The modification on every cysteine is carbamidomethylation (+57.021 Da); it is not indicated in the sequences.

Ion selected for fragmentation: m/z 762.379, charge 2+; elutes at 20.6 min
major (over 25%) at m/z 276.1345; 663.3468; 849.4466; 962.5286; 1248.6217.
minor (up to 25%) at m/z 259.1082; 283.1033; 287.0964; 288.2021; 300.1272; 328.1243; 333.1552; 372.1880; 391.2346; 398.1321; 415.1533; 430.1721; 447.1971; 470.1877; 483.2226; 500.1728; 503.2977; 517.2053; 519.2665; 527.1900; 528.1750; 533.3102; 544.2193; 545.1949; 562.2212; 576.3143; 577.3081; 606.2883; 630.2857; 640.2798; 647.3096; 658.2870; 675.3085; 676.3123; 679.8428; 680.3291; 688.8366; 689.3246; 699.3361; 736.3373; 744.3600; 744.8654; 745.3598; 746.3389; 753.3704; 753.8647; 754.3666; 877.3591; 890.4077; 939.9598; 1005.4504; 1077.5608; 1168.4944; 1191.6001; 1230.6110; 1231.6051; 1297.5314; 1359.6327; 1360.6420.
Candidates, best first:
  FQGNDISVSGQFPK	firm
Modifications: none
Molecular formula: C68H102N18O22
Calculated mass: 1522.7416 Da
Share of listed intensity explained: 72%
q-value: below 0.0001
Neutral mass: 1522.743 Da
Order taken from the database: S7-V8, G10-Q11, F12-K14
Fragment matches: 259.1082 b2-NH3; 276.1345 b2; 287.0964 int GND; 333.1552 b3; 372.1880 int VSGQ; 391.2346 y3; 430.1721 b4-NH3; 447.1971 b4; 544.2193 b5-H2O; 545.1949 b5-NH3; 562.2212 b5; 576.3143 y5; 658.2870 b6-NH3; 663.3468 y6; 675.3085 b6; 679.8428 y13-H2O²⁺; 680.3291 y13-NH3²⁺; 688.8366 y13²⁺; 753.3704 precursor-H2O²⁺; 753.8647 precursor-NH3²⁺; 754.3666 precursor-NH3²⁺ isotope; 849.4466 y8; 962.5286 y9; 1077.5608 y10; 1191.6001 y11; 1230.6110 y12-H2O; 1231.6051 y12-NH3; 1248.6217 y12; 1359.6327 b13-H2O; 1360.6420 b13-H2O isotope

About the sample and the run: The protease used was trypsin. How were the spectra acquired? On Orbitrap Exploris 480, using HCD.